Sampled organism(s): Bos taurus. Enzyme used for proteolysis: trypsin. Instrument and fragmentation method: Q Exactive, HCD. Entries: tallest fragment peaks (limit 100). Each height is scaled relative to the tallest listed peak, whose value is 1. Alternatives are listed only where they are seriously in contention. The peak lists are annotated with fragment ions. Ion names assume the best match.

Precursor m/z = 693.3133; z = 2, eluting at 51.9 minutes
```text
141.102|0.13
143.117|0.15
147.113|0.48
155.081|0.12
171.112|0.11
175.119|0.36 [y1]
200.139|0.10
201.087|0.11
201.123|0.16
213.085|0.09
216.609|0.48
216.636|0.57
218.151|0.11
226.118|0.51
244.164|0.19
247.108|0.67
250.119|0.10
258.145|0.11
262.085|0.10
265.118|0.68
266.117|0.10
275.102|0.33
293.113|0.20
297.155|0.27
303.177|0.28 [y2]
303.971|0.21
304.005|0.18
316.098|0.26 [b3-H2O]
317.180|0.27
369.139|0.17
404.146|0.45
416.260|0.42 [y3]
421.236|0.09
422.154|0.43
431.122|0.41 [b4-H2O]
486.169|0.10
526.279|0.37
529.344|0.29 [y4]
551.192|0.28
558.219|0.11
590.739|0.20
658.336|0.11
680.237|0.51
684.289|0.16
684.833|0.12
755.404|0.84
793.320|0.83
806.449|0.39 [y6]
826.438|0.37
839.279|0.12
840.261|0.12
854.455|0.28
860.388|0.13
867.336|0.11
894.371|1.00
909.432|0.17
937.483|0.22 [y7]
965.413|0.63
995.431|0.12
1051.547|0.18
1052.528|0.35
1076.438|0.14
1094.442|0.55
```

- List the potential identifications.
  EGM[+15.9949]DMNYIIQR
Confidence in the match: 0.99

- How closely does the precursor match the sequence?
  The calculated value is m/z 693.3130, and the resulting error is +0.4 ppm.

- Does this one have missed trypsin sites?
  The peptide contains none.

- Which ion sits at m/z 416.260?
  Ion: y3. m/z: 416.260. Corresponds to the last 3 residues (IQR), charge 1+.